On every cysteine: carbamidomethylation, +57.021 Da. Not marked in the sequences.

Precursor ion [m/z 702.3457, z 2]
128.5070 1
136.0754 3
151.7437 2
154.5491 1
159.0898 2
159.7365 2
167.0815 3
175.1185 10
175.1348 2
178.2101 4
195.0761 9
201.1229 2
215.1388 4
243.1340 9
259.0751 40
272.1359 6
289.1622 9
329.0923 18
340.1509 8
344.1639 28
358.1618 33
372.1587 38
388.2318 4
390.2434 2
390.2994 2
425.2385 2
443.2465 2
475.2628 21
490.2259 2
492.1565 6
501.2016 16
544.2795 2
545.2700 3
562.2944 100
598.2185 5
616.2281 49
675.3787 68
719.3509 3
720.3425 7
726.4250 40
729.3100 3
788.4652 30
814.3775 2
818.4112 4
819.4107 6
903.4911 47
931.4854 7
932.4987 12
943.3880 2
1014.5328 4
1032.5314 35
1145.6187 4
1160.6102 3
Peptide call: [Gln->pyro-Glu]-QM[Oxidation]IEDLISSVNR
Est. probability: 0.99
Modifications: cyclisation to pyroglutamate on the N-terminus and oxidation on M2
Elemental formula: C58H98N16O22S
Precursor mass error: +0.4 ppm
Intensity explained: 81%
Cleavages seen: 10 of 11
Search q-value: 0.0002
Neutral mass: 1402.677 Da
Interpreted peaks:
  175.12 y1
  195.08 b2-64
  201.12 internal-IS
  215.14 internal-IE-28
  243.13 internal-IE
  259.08 b2
  272.14 y2-17
  289.16 y2
  340.15 internal-IED-18
  344.16 a3
  358.16 internal-IED
  372.16 b3
  388.23 y3
  443.25 y8-18^2
  475.26 y4
  501.20 b4
  544.28 y5-18
  545.27 y5-17
  562.29 y5
  598.22 b5-18
  616.23 b5
  675.38 y6
  729.31 b6
  788.47 y7
  903.49 y8
  1032.53 y9
  1145.62 y10

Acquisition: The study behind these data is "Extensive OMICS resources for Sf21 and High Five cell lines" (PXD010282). Organisms in this study: Spodoptera frugiperda and Trichoplusia ni. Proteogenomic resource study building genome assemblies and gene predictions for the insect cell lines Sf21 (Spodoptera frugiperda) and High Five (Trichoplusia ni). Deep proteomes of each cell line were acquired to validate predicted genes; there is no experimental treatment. Sample conditions: strain: High Five; material: cells; extract: tryptic peptides, high pH reversed-phase prefractionated; method: MaxQuant Andromeda peak list, HCD FTMS. The proteins had been digested by trypsin. Fragments with a clear isotope pattern were recalculated as singly charged ions.